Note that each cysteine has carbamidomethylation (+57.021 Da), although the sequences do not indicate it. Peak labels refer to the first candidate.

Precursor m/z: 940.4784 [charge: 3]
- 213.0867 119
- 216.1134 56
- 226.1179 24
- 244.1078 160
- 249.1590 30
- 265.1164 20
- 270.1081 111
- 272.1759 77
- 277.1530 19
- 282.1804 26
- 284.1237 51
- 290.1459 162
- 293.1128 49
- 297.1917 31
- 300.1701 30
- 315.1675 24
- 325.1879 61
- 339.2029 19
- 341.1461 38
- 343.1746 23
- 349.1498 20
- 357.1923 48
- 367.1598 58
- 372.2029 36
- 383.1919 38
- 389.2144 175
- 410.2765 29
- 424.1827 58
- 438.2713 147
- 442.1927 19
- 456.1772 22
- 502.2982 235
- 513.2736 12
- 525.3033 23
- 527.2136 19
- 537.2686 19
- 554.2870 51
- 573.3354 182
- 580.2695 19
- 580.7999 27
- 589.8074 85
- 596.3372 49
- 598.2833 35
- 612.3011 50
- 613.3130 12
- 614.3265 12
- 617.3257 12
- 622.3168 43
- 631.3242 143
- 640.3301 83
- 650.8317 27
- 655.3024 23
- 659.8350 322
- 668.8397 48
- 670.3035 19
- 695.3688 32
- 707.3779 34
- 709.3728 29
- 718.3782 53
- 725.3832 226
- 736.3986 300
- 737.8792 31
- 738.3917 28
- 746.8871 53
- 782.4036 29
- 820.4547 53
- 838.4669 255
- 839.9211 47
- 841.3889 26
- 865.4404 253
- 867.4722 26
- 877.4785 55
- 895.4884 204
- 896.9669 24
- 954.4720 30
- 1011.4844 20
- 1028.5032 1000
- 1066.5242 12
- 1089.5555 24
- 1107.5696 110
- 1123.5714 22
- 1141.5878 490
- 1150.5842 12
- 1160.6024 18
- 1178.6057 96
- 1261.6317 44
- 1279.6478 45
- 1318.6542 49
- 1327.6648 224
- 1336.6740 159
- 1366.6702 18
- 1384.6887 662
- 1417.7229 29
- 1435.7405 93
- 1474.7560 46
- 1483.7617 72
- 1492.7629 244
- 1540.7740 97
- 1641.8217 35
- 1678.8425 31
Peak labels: 213.0867 = internal PD, 216.1134 = internal GW-CO, 244.1078 = internal GW, 249.1590 = internal IY-CO, 265.1164 = internal YE-CO, 270.1081 = internal GPD, 272.1759 = internal WI-CO, 277.1530 = internal IY, 282.1804 = b3, 284.1237 = internal PDA, 290.1459 = y2, 293.1128 = internal YE, 300.1701 = internal WI, 315.1675 = internal AGVS, 339.2029 = b4, 341.1461 = internal GPDA, 343.1746 = internal VGW, 357.1923 = internal GWI, 383.1919 = internal LGPD, 389.2144 = y3, 410.2765 = a5, 438.2713 = b5, 442.1927 = internal PDATG, 456.1772 = internal YEY, 502.2982 = y4, 525.3033 = b6, 527.2136 = internal YEYA, 573.3354 = y5, 596.3372 = b7, 707.3779 = b8-H2O, 725.3832 = b8, 736.3986 = y6, 820.4547 = b9-H2O, 838.4669 = b9, 865.4404 = y7, 877.4785 = b10-H2O, 895.4884 = b10, 1011.4844 = y8-NH3, 1028.5032 = y8, 1089.5555 = b12-H2O, 1107.5696 = b12, 1123.5714 = y9-H2O, 1141.5878 = y9, 1160.6024 = b13-H2O, 1178.6057 = b13, 1261.6317 = b14-H2O, 1279.6478 = b14, 1318.6542 = b15-H2O, 1327.6648 = y10, 1336.6740 = b15, 1366.6702 = y11-H2O, 1384.6887 = y11, 1417.7229 = b16-H2O, 1435.7405 = b16, 1474.7560 = b17-H2O, 1483.7617 = y12, 1492.7629 = b17, 1540.7740 = y13, 1641.8217 = y14, 1678.8425 = b18
Potential peptides:
1) PLAGVSAELGPDATGVGWIYEYALVDR (45%)
2) LPAGVSAELGPDATGVGWIYEYALVDR (30%)
Two adjacent residues could be the other way round.

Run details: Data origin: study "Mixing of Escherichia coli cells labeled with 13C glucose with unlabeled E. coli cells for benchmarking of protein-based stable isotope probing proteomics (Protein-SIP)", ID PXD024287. The sample comes from Escherichia coli. Sample conditions: strain: K-12; material: cell pellet; medium: M9 minimal medium with glucose. The proteins had been digested by trypsin. Measured on Q Exactive Plus (HCD).